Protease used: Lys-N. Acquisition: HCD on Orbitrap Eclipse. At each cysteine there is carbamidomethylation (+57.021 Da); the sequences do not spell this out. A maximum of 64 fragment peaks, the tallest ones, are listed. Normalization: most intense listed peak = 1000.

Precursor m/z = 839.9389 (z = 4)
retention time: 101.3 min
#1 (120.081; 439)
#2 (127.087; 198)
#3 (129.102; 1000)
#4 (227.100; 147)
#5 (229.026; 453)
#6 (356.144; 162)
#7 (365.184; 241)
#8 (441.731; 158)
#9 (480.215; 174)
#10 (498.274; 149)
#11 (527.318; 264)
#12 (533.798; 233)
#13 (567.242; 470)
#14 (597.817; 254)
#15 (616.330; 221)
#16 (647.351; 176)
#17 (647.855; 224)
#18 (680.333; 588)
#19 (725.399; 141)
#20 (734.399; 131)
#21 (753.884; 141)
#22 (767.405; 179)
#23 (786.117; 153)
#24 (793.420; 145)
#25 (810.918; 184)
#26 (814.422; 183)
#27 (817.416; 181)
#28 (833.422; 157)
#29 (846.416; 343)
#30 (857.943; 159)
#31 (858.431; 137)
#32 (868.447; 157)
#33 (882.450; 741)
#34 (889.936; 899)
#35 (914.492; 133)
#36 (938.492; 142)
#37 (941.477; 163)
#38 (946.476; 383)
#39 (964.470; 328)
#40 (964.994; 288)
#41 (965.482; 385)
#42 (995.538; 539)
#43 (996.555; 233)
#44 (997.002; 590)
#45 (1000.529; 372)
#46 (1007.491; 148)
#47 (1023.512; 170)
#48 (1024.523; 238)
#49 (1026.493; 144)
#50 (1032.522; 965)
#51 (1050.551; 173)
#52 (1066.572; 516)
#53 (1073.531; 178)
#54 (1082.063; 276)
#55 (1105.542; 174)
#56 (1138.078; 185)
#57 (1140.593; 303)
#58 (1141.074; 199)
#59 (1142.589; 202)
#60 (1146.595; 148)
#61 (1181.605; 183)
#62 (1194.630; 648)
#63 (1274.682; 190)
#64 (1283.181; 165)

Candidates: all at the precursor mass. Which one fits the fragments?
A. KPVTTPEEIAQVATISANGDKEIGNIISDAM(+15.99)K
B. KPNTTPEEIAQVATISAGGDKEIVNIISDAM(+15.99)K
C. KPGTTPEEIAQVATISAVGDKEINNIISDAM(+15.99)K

Candidate A: KPVTTPEEIAQVATISANGDKEIGNIISDAM(+15.99)K.

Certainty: confident, 99%
Peak annotations: y1-H2O 129.102, y20^2+ 1032.522, y17^2+ 889.936, b8 882.450, b11 1194.630, y19^2+ 997.002, y6 680.333, b9 995.538, b10 1066.572, y5 567.242, y9 M+1 965.482, y18^2+ 946.476, y16^2+ 846.416, y9 964.470, b22^2+ 1140.593, y19-CH4SO^2+ 964.994, y21^2+ 1082.063, b5 527.318, b11^2+ 597.817, y3 365.184, b10^2+ 533.798, b12^2+ M+1 647.855, y6-CH4SO 616.330, y16-CH4SO^2+ 814.422, y23^2+ 1181.605, b24^3+ 817.416, y21-NH3^2+ 1073.531, b12^2+ 647.351, y4 480.215, y20-H2O^2+ 1023.512, int PEE 356.144, b8^2+ 441.731, b9^2+ 498.274, y7 793.420, y14^2+ 753.884